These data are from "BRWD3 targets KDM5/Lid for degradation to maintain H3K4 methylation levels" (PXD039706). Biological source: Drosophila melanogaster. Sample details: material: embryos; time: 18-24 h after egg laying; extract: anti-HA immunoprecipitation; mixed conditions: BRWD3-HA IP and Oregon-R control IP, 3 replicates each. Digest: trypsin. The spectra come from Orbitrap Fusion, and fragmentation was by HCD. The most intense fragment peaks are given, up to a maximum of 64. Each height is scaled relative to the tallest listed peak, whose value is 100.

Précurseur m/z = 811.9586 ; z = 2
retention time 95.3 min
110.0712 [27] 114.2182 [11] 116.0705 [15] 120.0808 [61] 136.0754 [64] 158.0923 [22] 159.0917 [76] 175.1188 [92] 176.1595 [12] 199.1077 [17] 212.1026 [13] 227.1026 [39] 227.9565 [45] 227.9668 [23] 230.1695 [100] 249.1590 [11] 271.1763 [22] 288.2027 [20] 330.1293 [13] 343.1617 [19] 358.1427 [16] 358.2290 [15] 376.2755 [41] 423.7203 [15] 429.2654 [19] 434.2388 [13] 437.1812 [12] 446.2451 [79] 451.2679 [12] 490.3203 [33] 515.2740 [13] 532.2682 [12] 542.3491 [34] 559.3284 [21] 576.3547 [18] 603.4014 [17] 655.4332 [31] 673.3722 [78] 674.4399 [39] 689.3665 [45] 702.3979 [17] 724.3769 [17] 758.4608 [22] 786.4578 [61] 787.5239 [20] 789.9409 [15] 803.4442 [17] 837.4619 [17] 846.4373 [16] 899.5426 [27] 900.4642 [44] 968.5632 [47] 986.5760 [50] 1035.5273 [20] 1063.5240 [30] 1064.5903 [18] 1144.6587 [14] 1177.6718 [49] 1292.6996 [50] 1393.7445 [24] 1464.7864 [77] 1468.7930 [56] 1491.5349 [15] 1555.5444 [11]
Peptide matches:
* [+229.1629]-TDINLLSWYLR, 99%
Monoisotopic mass: 1621.9031 Da
Intensity explained: 50%
Protein match: Isoform E of Uncharacterized protein CG45076 (CG45076, C0HK92-2)
Taxon: Drosophila melanogaster
Observed mass: 1621.903 Da
Residues the ladder does not order: none
Ion assignments:
m/z 175.1188: y1
m/z 288.2027: y2
m/z 451.2679: y3
m/z 724.3769: y5
m/z 837.4619: y6
m/z 1064.5903: y8
m/z 1177.6718: y9
m/z 1292.6996: y10
m/z 446.2451: b2
m/z 559.3284: b3
m/z 673.3722: b4
m/z 786.4578: b5
m/z 899.5426: b6
m/z 986.5760: b7
m/z 158.0923: y1-17
m/z 271.1763: y2-17
m/z 434.2388: y3-17
m/z 968.5632: b7-18
m/z 758.4608: a5
m/z 803.4442: parent-17^2+
m/z 343.1617: int(DIN)
m/z 437.1812: int(SWY)
m/z 136.0754: imm(Y)
m/z 159.0917: imm(W)
m/z 230.1695: whole tag